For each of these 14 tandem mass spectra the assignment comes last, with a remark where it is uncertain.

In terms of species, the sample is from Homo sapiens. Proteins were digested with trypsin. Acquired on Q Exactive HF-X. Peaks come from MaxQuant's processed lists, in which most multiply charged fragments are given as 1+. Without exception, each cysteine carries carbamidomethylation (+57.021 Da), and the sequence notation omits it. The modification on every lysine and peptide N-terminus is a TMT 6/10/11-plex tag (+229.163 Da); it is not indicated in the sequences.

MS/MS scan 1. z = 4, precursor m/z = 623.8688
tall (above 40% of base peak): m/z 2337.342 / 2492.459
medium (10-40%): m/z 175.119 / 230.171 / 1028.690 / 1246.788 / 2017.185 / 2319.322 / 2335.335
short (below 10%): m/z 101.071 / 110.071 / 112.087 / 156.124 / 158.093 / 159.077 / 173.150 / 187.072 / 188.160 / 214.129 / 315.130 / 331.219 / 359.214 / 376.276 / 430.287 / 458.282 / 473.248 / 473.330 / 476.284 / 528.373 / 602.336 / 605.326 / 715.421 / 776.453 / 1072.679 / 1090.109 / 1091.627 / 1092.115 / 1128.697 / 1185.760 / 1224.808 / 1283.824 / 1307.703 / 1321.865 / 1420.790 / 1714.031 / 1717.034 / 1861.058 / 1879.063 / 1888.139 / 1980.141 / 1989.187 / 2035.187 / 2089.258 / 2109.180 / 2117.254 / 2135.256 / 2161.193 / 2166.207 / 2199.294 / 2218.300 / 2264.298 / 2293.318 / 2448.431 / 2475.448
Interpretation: DLKVLM[+15.9949]KEM[+15.9949]APLGATR [90%]
Molecular formula: C101[13C]12H197N24[15N]3O30S2; Explained intensity: 36%; Cleavages seen: 3 of 15; Species: Homo sapiens
Assignments: 175.12: y1, 2035.19: y14, 458.28: b2, 2089.26: b12, 158.09: y1-NH3, 2017.19: y14-H2O, 2199.29: b14-H2O, 430.29: a2, 2492.46: p, 112.09: imm. R-NH3, 230.17: cleaved tag

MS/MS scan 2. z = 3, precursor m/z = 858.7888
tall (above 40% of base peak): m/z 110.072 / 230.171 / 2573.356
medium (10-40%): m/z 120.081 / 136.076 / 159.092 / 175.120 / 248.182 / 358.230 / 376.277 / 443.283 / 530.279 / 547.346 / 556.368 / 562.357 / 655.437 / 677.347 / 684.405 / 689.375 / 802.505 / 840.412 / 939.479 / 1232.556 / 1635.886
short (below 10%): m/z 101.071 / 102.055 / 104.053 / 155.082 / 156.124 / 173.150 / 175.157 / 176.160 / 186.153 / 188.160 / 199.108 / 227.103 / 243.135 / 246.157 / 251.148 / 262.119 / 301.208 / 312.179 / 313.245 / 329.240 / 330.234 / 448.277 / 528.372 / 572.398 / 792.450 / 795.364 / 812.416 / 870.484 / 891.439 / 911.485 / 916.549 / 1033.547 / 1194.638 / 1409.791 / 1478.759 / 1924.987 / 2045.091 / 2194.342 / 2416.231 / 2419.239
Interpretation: QGDFYVPEMKETEWK [99%]
Molecular formula: C110[13C]12H183N22[15N]3O33S; Explained intensity: 46%; Cleavages seen: 9 of 14; Species: Homo sapiens
Assignments: 376.28: y1, 562.36: y2, 792.45: y4, 1409.79: y7, 1635.89: y9, 2045.09: y12, 358.23: b1, 530.28: b3, 677.35: b4, 840.41: b5, 939.48: b6, 330.23: a1, 812.42: a5, 911.49: a6, 101.07: imm. Q, 102.06: imm. E, 104.05: imm. M, 120.08: imm. F, 136.08: imm. Y, 159.09: imm. W, 230.17: cleaved tag

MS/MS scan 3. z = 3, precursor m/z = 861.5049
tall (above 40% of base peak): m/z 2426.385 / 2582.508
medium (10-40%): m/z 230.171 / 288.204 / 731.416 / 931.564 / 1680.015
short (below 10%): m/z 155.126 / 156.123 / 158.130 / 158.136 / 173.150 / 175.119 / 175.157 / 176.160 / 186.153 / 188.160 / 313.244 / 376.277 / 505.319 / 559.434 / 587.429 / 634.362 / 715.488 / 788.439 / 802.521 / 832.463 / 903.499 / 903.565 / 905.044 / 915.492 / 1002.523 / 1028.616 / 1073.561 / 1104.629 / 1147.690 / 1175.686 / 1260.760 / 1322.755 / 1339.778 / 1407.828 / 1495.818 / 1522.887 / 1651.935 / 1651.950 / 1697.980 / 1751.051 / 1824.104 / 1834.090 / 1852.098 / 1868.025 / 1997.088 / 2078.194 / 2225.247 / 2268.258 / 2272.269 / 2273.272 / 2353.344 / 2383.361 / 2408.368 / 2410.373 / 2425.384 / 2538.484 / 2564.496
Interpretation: KQSEPFFKATPEEK [99%]
Molecular formula: C108[13C]16H196N22[15N]4O32; Explained intensity: 62%; Cleavages seen: 13 of 13; Species: Homo sapiens
Assignments: 376.28: y1, 505.32: y2, 634.36: y3, 731.42: y4, 832.46: y5, 903.50: y6, 1260.76: y7, 1407.83: y8, 1651.95: y10, 1868.03: y12, 587.43: b1, 715.49: b2, 802.52: b3, 931.56: b4, 1028.62: b5, 1175.69: b6, 1322.76: b7, 1680.02: b8, 1751.05: b9, 1852.10: b10, 2078.19: b12, 1834.09: b10-H2O, 559.43: a1, 903.57: a4, 1147.69: a6, 1824.10: a10, 2582.51: p, 230.17: cleaved tag

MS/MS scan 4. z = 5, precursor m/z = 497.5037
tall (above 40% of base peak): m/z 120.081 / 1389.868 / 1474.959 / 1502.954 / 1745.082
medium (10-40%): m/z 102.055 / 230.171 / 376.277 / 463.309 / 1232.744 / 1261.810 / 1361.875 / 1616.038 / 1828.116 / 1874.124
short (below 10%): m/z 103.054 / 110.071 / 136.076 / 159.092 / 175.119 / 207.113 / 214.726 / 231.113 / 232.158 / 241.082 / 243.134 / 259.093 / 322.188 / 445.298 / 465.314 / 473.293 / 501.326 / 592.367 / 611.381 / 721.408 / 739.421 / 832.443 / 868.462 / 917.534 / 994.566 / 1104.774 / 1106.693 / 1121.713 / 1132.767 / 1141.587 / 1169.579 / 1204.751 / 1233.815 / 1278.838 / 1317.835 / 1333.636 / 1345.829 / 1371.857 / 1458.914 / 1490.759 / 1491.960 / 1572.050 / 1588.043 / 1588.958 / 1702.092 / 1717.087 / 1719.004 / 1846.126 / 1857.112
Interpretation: SKTKEQILEEFSK [99%]
Molecular formula: C101[13C]16H195N21[15N]4O32; Explained intensity: 82%; Cleavages seen: 9 of 12; Species: Homo sapiens
Assignments: 376.28: y1, 463.31: y2, 232.16: y2++, 739.42: y4, 868.46: y5, 1132.77: b4, 1261.81: b5, 1389.87: b6, 1502.95: b7, 1616.04: b8, 1745.08: b9, 1874.12: b10, 445.30: y2-H2O, 592.37: y3-H2O, 721.41: y4-H2O, 1371.86: b6-H2O, 1857.11: b10-NH3, 1104.77: a4, 1233.82: a5, 1361.88: a6, 1474.96: a7, 1588.04: a8, 1717.09: a9, 1846.13: a10, 241.08: internal EE-H2O, 243.13: internal LE, 259.09: internal EE, 102.06: imm. E, 120.08: imm. F, 230.17: cleaved tag

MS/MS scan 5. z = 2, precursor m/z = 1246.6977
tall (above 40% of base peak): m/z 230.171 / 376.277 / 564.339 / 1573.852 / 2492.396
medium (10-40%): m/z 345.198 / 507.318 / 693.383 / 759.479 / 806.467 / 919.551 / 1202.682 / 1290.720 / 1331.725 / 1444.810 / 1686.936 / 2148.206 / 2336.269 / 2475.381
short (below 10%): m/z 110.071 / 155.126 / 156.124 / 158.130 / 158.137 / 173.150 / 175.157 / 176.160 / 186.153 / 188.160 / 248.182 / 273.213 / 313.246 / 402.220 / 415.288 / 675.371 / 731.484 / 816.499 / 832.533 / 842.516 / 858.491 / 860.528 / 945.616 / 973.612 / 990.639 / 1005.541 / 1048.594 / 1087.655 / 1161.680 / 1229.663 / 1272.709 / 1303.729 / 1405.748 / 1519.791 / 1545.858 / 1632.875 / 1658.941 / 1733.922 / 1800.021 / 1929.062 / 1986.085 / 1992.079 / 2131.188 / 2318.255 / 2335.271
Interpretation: DGKTLNDELEIIEGMK [99%]
Molecular formula: C100[13C]12H189N22[15N]3O35S; Explained intensity: 85%; Cleavages seen: 15 of 15; Species: Homo sapiens
Assignments: 376.28: y1, 507.32: y2, 564.34: y3, 693.38: y4, 806.47: y5, 919.55: y6, 1048.59: y7, 1161.68: y8, 1290.72: y9, 1405.75: y10, 1519.79: y11, 1632.88: y12, 1733.92: y13, 2148.21: y15, 345.20: b1, 402.22: b2, 759.48: b3, 860.53: b4, 973.61: b5, 1087.66: b6, 1202.68: b7, 1331.73: b8, 1444.81: b9, 1573.85: b10, 1686.94: b11, 1800.02: b12, 1929.06: b13, 1986.09: b14, 675.37: y4-H2O, 1272.71: y9-H2O, 2131.19: y15-NH3, 842.52: b4-H2O, 731.48: a3, 832.53: a4, 945.62: a5, 1303.73: a8, 1545.86: a10, 1658.94: a11, 2492.40: p, 415.29: internal GK, 230.17: cleaved tag

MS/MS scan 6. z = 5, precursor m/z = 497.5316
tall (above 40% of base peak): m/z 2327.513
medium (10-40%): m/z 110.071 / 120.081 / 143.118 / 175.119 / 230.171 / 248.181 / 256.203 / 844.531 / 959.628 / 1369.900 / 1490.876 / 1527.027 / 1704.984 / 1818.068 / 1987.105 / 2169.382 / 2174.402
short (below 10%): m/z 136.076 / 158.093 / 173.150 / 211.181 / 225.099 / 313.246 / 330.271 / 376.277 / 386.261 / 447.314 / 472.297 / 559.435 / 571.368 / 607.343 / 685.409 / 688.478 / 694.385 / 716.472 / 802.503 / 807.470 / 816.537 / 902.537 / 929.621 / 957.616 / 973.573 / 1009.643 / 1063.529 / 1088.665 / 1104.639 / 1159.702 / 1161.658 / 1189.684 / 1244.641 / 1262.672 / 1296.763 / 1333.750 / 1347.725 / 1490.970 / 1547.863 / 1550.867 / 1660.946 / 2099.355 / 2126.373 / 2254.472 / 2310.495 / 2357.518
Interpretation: KEQIPLKPKEK [90%]
Molecular formula: C101[13C]20H208N21[15N]5O27; Explained intensity: 21%; Cleavages seen: 5 of 10; Species: Homo sapiens
Assignments: 376.28: y1, 959.63: y4, 1527.03: y7, 716.47: b2, 844.53: b3, 957.62: b4, 559.44: a1, 688.48: a2, 816.54: a3, 929.62: a4, 230.17: cleaved tag

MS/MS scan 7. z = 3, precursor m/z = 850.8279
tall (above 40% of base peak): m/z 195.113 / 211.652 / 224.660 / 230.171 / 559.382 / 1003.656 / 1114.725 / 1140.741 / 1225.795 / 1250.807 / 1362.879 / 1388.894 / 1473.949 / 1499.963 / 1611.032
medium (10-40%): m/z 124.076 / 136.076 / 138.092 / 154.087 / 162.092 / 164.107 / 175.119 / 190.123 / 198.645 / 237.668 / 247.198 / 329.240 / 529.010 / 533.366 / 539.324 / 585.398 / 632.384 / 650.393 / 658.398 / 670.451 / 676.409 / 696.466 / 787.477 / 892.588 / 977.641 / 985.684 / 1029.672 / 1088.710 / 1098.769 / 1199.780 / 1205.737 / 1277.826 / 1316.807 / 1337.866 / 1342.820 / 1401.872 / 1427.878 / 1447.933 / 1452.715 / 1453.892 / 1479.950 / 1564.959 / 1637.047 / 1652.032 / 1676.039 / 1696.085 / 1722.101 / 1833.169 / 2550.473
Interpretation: VVLSKLPIGDVATQYFADR [60%]
Assignments: 175.12: y1, 1452.72: y13, 329.24: b1, 985.68: b5, 1098.77: b6, 2550.47: p, 136.08: imm. Y, 230.17: cleaved tag

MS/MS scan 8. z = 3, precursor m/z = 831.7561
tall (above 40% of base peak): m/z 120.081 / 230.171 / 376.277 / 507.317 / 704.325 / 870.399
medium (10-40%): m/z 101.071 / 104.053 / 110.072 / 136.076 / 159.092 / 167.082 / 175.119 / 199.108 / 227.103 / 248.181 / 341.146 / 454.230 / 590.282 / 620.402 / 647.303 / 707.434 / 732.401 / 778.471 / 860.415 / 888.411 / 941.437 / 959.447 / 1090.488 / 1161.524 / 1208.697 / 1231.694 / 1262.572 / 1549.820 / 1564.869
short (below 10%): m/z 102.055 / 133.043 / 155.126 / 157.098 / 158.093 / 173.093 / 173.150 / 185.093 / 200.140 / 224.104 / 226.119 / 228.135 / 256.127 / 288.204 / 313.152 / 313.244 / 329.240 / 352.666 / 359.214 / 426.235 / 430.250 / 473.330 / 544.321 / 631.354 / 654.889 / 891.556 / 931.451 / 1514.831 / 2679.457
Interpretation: EACGGPSAMATPENLASLMK [99%]
Molecular formula: C99[13C]8H179N25[15N]2O34S3; Explained intensity: 70%; Cleavages seen: 16 of 19; Species: Homo sapiens
Assignments: 376.28: y1, 507.32: y2, 620.40: y3, 707.43: y4, 778.47: y5, 891.56: y6, 1231.69: y9, 359.21: b1, 430.25: b2, 590.28: b3, 647.30: b4, 704.33: b5, 888.41: b7, 959.45: b8, 1090.49: b9, 1161.52: b10, 1262.57: b11, 870.40: b7-H2O, 941.44: b8-H2O, 860.42: a7, 931.45: a8, 157.10: internal PS-CO, 167.08: internal PS-H2O, 173.09: internal AT, 185.09: internal PS, 199.11: internal TP, 200.14: internal NL-CO, 227.10: internal PE, 228.14: internal NL, 313.15: internal GPSA, 341.15: internal PEN, 454.23: internal PENL, 102.06: imm. E, 104.05: imm. M, 133.04: imm. C(cam), 230.17: cleaved tag

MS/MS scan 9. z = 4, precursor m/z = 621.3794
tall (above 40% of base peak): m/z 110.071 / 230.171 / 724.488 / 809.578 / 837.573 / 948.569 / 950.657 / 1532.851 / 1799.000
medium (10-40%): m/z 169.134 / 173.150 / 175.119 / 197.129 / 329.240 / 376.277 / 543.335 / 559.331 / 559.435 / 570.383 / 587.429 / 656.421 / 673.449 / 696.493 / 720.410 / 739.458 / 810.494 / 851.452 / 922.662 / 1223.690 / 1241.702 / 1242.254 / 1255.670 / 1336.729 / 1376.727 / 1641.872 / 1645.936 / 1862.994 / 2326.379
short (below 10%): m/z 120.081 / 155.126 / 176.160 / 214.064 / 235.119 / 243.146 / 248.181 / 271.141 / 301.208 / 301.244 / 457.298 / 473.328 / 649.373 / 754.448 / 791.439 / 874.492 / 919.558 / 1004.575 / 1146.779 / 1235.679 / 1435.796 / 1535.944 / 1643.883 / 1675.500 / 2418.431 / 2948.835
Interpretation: KHLLPVTTADLSSKER [99%]
Molecular formula: C102[13C]12H195N26[15N]3O31; Explained intensity: 57%; Cleavages seen: 9 of 15; Species: Homo sapiens
Assignments: 175.12: y1, 948.57: y6, 1235.68: y9, 1336.73: y10, 1435.80: y11, 1532.85: y12, 1645.94: y13, 587.43: b1, 724.49: b2, 837.57: b3, 950.66: b4, 1146.78: b6, 559.44: a1, 696.49: a2, 809.58: a3, 922.66: a4, 169.13: internal PV-CO, 197.13: internal PV, 110.07: imm. H, 230.17: cleaved tag

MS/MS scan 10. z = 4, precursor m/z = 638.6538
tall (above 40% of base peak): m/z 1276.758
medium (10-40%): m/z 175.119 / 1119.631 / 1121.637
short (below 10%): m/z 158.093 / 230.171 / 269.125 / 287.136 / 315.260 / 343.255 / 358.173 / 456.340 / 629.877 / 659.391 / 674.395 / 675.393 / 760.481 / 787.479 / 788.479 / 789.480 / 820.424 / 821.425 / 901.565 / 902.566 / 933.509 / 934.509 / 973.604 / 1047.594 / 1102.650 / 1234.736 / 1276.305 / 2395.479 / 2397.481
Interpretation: LIINSLYKNKEIFLR [60%]
Assignments: 175.12: y1, 343.26: b1, 456.34: b2, 158.09: y1-NH3, 659.39: y5-H2O, 315.26: a1, 1276.31: p++, 230.17: cleaved tag

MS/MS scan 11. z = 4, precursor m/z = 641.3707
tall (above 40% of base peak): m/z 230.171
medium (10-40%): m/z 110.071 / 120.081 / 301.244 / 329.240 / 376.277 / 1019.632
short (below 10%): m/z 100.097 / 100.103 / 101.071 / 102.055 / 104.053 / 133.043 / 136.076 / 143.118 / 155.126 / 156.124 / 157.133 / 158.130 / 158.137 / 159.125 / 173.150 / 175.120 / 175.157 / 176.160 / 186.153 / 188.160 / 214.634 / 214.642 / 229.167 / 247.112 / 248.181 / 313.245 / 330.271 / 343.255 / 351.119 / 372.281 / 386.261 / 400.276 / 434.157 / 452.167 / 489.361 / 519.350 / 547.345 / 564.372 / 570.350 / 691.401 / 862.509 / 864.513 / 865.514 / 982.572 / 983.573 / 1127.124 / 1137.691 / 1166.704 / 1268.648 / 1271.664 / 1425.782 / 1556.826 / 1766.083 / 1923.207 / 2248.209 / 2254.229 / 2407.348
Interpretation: VAFKDFSGDMCKLK [99%]
Molecular formula: C105[13C]16H196N22[15N]4O29S2; Explained intensity: 60%; Cleavages seen: 9 of 13; Species: Homo sapiens
Assignments: 376.28: y1, 489.36: y2, 1137.69: y5, 329.24: b1, 400.28: b2, 547.35: b3, 1019.63: b5, 1166.70: b6, 1425.78: b9, 1556.83: b10, 301.24: a1, 372.28: a2, 519.35: a3, 691.40: internal AFKD, 104.05: imm. M, 120.08: imm. F, 133.04: imm. C(cam), 230.17: cleaved tag

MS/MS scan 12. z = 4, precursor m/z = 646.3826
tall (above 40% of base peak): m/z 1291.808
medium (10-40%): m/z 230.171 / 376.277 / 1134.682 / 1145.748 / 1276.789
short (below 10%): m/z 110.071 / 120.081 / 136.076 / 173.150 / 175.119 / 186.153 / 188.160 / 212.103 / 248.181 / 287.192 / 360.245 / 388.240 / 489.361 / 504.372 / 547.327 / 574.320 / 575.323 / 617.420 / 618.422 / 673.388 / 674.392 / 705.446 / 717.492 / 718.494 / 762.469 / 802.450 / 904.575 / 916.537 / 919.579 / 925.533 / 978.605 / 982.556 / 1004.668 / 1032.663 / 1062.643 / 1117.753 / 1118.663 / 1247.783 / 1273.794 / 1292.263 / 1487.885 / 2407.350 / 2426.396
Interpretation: YLKDVTLQKQCVPFR [40%]; GSTFKEIPVTVYSPEIK [15%]
Assignments, taking the likeliest candidate: 175.12: y1, 978.61: b4, 1291.81: b7, 1273.79: b7-H2O, 120.08: imm. F, 136.08: imm. Y, 230.17: cleaved tag

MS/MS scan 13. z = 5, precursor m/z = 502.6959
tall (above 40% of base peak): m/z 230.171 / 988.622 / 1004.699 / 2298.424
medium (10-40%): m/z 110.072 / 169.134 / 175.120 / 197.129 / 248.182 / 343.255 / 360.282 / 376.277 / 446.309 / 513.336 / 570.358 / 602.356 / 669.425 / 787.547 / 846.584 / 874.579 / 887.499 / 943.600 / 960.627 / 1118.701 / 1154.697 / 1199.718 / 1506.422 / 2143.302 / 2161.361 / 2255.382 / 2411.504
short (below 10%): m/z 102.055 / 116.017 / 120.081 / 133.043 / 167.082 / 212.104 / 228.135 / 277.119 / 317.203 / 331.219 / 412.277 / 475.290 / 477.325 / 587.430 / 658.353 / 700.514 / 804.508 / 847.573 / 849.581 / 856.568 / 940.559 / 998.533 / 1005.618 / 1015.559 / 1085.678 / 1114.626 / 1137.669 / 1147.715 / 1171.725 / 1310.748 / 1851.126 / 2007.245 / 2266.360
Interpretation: KISSNPNPVVQMSVGHK [99%]
Molecular formula: C102[13C]12H192N27[15N]3O30S; Explained intensity: 45%; Cleavages seen: 14 of 16; Species: Homo sapiens
Assignments: 376.28: y1, 513.34: y2, 570.36: y3, 669.43: y4, 887.50: y6, 1015.56: y7, 1114.63: y8, 1310.75: y10, 587.43: b1, 700.51: b2, 787.55: b3, 874.58: b4, 988.62: b5, 1085.68: b6, 1199.72: b7, 998.53: y7-NH3, 856.57: b4-H2O, 846.58: a4, 960.63: a5, 1171.73: a7, 110.07: imm. H, 230.17: cleaved tag

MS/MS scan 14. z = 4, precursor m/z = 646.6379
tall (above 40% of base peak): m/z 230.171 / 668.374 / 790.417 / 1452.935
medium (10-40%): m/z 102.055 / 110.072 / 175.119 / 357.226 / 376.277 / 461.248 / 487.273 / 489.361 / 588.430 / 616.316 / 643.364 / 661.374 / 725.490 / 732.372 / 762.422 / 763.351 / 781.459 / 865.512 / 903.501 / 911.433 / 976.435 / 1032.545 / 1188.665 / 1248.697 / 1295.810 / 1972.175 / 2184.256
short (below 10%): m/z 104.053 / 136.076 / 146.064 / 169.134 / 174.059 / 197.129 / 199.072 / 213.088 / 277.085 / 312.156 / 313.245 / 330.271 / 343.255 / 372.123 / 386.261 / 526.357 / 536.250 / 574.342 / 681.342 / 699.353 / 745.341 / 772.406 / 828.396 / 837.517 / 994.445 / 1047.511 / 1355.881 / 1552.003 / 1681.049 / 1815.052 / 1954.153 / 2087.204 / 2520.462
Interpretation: LGSSSEIEVPAKTTHVLK [99%]
Molecular formula: C107[13C]12H202N25[15N]3O34; Explained intensity: 51%; Cleavages seen: 13 of 17; Species: Homo sapiens
Assignments: 376.28: y1, 489.36: y2, 588.43: y3, 725.49: y4, 1355.88: y8, 1452.94: y9, 1552.00: y10, 1681.05: y11, 2184.26: y16, 343.26: b1, 574.34: b4, 661.37: b5, 790.42: b6, 903.50: b7, 1032.55: b8, 643.36: b5-H2O, 772.41: b6-H2O, 762.42: a6, 526.36: internal PAK, 865.51: internal PAKTTH, 102.06: imm. E, 110.07: imm. H, 230.17: cleaved tag